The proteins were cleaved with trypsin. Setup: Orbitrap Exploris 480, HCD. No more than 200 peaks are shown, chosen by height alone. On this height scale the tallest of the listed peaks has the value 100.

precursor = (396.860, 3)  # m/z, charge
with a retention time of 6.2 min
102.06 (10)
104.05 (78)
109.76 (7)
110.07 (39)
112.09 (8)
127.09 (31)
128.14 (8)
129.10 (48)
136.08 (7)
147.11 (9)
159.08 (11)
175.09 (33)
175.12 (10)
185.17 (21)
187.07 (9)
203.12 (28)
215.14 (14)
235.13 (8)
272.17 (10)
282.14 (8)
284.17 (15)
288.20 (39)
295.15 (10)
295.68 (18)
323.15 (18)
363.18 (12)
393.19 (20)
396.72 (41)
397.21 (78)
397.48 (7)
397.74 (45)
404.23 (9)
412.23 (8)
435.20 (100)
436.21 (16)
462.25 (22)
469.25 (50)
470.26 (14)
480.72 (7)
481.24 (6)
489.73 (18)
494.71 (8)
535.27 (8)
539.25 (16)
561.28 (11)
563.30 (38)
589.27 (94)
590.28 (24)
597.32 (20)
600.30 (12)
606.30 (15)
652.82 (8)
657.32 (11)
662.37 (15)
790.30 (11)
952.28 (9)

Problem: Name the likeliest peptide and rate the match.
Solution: RYDPGMGGAHK - very high, 99%

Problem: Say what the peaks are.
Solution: immonium M = 104.05, immonium H = 110.07, immonium R-NH3 = 112.09, y1-H2O = 129.10, immonium Y = 136.08, y1 = 147.11, y5++ = 235.13, y2 = 284.17, int. GGAH = 323.15, y4 = 412.23, b3 = 435.20, b3 13C = 436.21, y5 = 469.25, y5 13C = 470.26, a5 = 561.28, b5 = 589.27, b5 13C = 590.28, y6 = 600.30, y7 = 657.32